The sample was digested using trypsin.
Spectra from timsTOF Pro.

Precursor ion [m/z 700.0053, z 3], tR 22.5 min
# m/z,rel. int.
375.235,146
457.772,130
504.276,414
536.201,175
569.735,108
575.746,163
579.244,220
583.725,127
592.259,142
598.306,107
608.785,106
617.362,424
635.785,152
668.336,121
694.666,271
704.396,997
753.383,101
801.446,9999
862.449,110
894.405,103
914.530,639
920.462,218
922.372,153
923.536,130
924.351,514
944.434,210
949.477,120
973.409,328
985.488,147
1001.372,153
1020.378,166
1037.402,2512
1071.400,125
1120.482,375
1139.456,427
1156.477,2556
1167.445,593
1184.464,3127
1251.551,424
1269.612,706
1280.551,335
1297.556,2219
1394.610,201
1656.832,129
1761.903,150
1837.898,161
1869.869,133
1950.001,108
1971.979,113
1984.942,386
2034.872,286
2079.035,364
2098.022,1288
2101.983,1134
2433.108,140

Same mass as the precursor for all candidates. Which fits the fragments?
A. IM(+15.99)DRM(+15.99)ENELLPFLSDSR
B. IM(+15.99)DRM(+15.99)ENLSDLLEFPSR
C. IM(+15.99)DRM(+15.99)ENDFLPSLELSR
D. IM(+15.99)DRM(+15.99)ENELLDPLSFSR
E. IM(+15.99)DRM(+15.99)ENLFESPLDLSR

Answer: C
Matching b and y ions: 3 for A, 3 for B, 13 for C, 3 for D and 4 for E.

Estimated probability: 99%
Fragment assignments:
y7+ 801.446
b9+ 1184.464
a9+ 1156.477
b8+ 1037.402
b10+ 1297.556
y6+ 704.396
y8+ 914.530
b9-NH3+ 1167.445
y5+ 617.362
y4+ 504.276
b8-CH4SO+ 973.409
b11+ 1394.610
b8-NH3+ 1020.378
y15+ 1837.898
b7+ 922.372
y3+ 375.235
y8++ 457.772
b9-H2O++ 583.725